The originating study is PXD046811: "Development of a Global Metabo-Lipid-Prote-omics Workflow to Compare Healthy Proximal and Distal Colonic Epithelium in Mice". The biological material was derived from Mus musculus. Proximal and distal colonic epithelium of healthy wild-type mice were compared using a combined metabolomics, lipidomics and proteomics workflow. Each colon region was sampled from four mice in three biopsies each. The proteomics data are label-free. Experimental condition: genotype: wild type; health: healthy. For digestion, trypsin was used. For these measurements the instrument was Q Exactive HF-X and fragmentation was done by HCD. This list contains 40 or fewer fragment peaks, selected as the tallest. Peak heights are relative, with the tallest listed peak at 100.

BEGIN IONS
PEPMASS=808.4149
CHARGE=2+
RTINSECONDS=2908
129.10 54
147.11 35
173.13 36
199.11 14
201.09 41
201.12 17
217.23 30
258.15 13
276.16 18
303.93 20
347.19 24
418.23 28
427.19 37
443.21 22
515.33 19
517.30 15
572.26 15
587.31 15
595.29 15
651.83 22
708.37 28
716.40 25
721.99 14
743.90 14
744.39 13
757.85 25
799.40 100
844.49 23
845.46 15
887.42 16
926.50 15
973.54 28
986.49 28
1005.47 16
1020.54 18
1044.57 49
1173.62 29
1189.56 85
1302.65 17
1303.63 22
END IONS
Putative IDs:
  EALEEAEKAQVAAEK (very strong, 99%)
Mods: none
Molecular formula: C68H114N18O27
Precursor mass error: +3.2 ppm
Cleavages seen: 13 of 14
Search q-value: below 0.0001
Protein match: Laminin subunit beta-1 (Lamb1, P02469)
Residues: 1597-1611
Species: Mus musculus
Ion assignments:
129.10 → y1-H2O
147.11 → y1
201.09 → b2
258.15 → y2-H2O
276.16 → y2
347.19 → y3
418.23 → y4
443.21 → b4
517.30 → y5
572.26 → b5
587.31 → y11++
651.83 → y12++
708.37 → y13++
716.40 → y7
743.90 → y14++
799.40 → prec-H2O++
844.49 → y8
973.54 → y9
1044.57 → y10
1173.62 → y11
1302.65 → y12